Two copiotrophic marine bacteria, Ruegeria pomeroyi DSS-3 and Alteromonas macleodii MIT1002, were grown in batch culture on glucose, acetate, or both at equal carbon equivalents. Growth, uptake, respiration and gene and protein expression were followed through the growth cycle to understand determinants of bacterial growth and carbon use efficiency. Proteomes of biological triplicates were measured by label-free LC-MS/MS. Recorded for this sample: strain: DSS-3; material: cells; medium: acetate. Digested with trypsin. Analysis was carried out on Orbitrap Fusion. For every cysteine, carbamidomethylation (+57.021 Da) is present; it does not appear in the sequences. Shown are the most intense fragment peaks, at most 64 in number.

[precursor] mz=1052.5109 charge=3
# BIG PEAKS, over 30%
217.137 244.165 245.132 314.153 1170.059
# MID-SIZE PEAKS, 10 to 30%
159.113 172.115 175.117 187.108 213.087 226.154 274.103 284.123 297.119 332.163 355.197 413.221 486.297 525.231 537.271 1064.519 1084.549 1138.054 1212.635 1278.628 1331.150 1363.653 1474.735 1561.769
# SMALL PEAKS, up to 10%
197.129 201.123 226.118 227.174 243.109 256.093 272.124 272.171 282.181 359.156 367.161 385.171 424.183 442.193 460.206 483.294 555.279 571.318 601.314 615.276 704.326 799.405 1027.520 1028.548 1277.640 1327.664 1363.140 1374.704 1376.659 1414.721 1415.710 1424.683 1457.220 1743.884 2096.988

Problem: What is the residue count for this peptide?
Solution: Peptide length = 29 residues.

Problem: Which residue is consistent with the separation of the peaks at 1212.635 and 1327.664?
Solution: Between the peaks lies a gap of 115.029, matching aspartate (D), for which the residue mass is 115.027.

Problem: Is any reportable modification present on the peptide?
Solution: Yes. To be listed: oxidation on M14.

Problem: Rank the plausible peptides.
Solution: {"MISVGDTLPDATFM[Oxidation]VFSDKGPETVDLEPK": 0.99}

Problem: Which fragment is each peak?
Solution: 187.108 y3(2+) | 201.123 int(IS) | 213.087 int(PD) | 217.137 a2 | 226.154 y2-H2O | 244.165 y2 | 245.132 b2 | 256.093 int(GDT-H2O) | 272.124 int(VGD) | 274.103 int(GDT) | 284.123 int(PDA) | 314.153 b3-H2O | 332.163 b3 | 355.197 y3-H2O | 359.156 int(SVGD) | 385.171 int(PDAT) | 413.221 b4-H2O | 486.297 y4 | 601.314 y5 | 704.326 b7 | 799.405 b8-H2O | 1027.520 y9 | 1084.549 y10 | 1138.054 y21-CH4SO(2+) | 1170.059 y21(2+) | 1212.635 y11 | 1327.664 y12 | 1331.150 y25-CH4SO(2+) | 1363.140 y25(2+) | 1363.653 y25(2+) M+1 | 1414.721 y13 | 1561.769 y14 | 1743.884 y16-CH4SO